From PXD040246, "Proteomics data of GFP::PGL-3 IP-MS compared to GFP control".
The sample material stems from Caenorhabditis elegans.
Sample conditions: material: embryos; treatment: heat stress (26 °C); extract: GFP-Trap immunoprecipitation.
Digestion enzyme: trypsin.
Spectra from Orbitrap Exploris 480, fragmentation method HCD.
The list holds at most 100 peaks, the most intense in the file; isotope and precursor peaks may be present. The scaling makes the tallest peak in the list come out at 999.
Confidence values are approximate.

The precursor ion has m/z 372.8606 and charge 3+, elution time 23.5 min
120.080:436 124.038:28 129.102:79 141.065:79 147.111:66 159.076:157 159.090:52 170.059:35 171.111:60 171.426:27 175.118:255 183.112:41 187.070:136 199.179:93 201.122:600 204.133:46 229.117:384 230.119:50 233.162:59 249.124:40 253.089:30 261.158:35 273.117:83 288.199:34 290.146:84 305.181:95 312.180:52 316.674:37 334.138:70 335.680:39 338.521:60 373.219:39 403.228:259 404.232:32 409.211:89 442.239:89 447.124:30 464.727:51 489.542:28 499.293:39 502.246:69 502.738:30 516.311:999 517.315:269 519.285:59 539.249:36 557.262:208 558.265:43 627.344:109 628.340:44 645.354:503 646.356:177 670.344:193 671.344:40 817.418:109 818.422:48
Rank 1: IGEFIDHTGK
Reliability: 0.99
Other contenders: n/a
PTMs: none; Molecular formula: C50H77N13O16; Mass error: -1.0 ppm; Bond coverage: 9 of 9; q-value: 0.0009; Source protein: Piwi-like protein ergo-1 (ergo-1, O61931); Location: 911-920; Species: Caenorhabditis elegans; Precursor neutral mass: 1115.560 Da; Residues whose order the peaks leave open: none
Ions assigned: 120.080: imm. F | 129.102: y1-18 | 147.111: y1 | 171.111: b2 | 204.133: y2 | 305.181: y3 | 334.138: int GEF | 335.680: y6^2+ | 409.211: y7^2+ | 442.239: y4 | 464.727: y8-18^2+ | 502.246: y9^2+ | 539.249: y5-18 | 557.262: y5 | 558.265: y5 isotope | 670.344: y6 | 671.344: y6 isotope | 817.418: y7 | 818.422: y7 isotope